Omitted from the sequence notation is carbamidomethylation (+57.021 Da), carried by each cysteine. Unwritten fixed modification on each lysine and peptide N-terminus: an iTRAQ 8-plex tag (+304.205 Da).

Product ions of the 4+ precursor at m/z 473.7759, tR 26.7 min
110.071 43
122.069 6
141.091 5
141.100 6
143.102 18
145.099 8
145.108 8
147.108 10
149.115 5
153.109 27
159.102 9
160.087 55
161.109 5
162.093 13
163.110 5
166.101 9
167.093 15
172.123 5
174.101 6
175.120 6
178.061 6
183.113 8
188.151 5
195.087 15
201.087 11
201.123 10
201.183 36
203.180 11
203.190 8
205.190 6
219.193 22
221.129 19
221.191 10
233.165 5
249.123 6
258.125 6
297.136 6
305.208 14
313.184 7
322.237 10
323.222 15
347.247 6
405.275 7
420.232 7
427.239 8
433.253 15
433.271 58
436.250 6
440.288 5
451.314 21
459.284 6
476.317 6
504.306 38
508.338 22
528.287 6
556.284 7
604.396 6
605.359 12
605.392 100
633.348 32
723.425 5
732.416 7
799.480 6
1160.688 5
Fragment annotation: 451.31 y1 +K | 508.34 y2 +G | 605.39 y3 +P | 799.48 y5 +GH | 433.27 b1 +Q | 504.31 b2 +A | 633.35 b3 +E | 732.42 b4 +V | 405.28 a1 | 476.32 a2 | 605.36 a3 | 167.09 int. GH-CO | 183.11 int. VT-H2O | 195.09 int. GH | 201.09 int. AE | 201.12 int. VT | 221.13 int. TF-CO | 249.12 int. TF | 110.07 H immonium
Likeliest peptide: QAEVTFLGHPGK
Confidence: confident
PTMs: only the fixed ones; Chemical formula: C72[13C]14H138N22[15N]2O23; Backbone bonds with an ion: 8 of 11; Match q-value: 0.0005; Source protein: Nidogen-1 (Nid1, P10493); Position in protein: 517-528; Species: Mus musculus; Stretches of unproven order: T5-L7, G8-H9

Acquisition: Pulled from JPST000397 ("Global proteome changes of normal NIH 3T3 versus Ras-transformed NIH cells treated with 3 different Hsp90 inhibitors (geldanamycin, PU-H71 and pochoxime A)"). The sample originates from Mus musculus. Conditions of this sample: material: cultured fibroblast cells; time: 24 h treatment; medium: DMEM with 10% fetal bovine serum; mixed in run: normal NIH-3T3 and Ras-transformed NIH-3T3 cells treated with vehicle (DMSO), geldanamycin, PU-H71 or pochoxime A. Enzymatic digestion was performed using trypsin. Instrument: TripleTOF 5600.